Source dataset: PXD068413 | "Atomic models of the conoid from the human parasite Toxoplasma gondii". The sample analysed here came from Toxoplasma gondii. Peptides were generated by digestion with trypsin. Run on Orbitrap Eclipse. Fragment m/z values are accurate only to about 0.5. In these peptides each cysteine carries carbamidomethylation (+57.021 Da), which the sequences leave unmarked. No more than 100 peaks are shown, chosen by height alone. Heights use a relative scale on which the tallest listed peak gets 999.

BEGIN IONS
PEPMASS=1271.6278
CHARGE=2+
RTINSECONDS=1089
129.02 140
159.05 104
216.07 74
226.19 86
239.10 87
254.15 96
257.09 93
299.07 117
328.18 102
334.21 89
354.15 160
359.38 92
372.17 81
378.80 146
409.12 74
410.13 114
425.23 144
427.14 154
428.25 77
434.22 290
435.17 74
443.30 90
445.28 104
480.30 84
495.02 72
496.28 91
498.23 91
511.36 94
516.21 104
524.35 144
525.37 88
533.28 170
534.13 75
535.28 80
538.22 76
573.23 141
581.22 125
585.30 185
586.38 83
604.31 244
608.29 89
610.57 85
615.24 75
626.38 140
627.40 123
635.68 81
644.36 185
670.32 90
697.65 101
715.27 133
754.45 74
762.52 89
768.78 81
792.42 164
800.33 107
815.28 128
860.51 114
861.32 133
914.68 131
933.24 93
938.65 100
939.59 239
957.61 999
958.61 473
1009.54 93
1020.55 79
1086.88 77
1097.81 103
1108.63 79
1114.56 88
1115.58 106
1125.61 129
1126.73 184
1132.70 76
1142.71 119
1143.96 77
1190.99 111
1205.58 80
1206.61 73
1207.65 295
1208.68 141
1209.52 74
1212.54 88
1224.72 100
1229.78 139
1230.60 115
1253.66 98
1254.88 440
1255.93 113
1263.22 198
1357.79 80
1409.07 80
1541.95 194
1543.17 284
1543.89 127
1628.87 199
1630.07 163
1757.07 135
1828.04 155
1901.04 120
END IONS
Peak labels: y4 434.22, y5 533.28, y6 604.31, y9 860.51, y10 957.61, y12 1142.71, y13 1229.78, y15 1357.79, y17 1541.95, y18 1628.87, y20 1757.07, y21 1828.04, y27++ 1207.65, b2 129.02, b3 257.09, b5 445.28, b6 573.23, b7 644.36, b8 715.27, y5-NH3 516.21, y10-H2O 939.59, b3-H2O 239.10, b5-H2O 427.14, b7-H2O 626.38, b15-H2O 1224.72, y18++ or a10 815.28, y21++ or b11 914.68, y4 iso1 435.17, y5 iso1 534.13, y10 iso1 958.61, y13 iso1 1230.60
Putative peptide: GAQSTQAAAGASPSGASGKPGQAAVTGEK (prob. 0.99)
Calculated monoisotopic mass: 2541.2419 Da
Mass error: -0.3 ppm
Explained intensity: 43%
Cleavages seen: 17 of 28
From protein: Uncharacterized protein (TGME49_244460, S8GPR1)
Location: 137-165
Taxon: Toxoplasma gondii
Observed mass: 2541.241 Da
Residues the ladder does not order: G1-A2, S4-T5, G10-A11, P13-S14, G15-A16, G18-K19, G21-A23, T26-K29